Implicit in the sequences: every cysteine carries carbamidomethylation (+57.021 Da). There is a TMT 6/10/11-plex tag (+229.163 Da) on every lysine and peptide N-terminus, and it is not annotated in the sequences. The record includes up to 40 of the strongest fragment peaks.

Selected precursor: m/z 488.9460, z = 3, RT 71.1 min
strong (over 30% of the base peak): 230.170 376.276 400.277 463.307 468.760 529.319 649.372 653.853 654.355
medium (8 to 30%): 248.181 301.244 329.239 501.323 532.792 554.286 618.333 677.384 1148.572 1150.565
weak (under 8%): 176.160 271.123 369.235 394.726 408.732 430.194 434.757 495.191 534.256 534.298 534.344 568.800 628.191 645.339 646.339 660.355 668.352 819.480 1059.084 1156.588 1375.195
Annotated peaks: 230.17 (whole tag), 301.24 (a1), 329.24 (b1), 376.28 (y1), 394.73 (y5-NH3++), 400.28 (b2), 408.73 (b5++), 463.31 (y2), 468.76 (y6++), 501.32 (a3), 529.32 (b3), 568.80 (y8++), 649.37 (y4), 660.36 (b4)
Suggested sequence: VAEMRGESK, 99%
Formula: C56[13C]8H111N15[15N]2O19S
Theoretical neutral mass: 1463.8172 Da
Error: -0.7 ppm
Matched intensity: 62%
Cleavages seen: 7 of 8
Residues whose order the peaks leave open: G6-E7

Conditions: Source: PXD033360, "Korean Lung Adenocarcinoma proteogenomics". Sample species: Homo sapiens. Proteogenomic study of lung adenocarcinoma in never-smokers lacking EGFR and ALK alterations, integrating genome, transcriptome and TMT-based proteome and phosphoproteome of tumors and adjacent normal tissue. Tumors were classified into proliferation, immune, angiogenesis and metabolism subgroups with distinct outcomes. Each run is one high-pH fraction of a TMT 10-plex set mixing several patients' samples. Sample conditions: material: lung tissue; clinical group: never-smoker lung adenocarcinoma without EGFR or ALK alteration; extract: tryptic peptides, high-pH reversed-phase fraction, global proteome; fraction: 12. Protease: trypsin. Spectra from Q Exactive, fragmentation method HCD.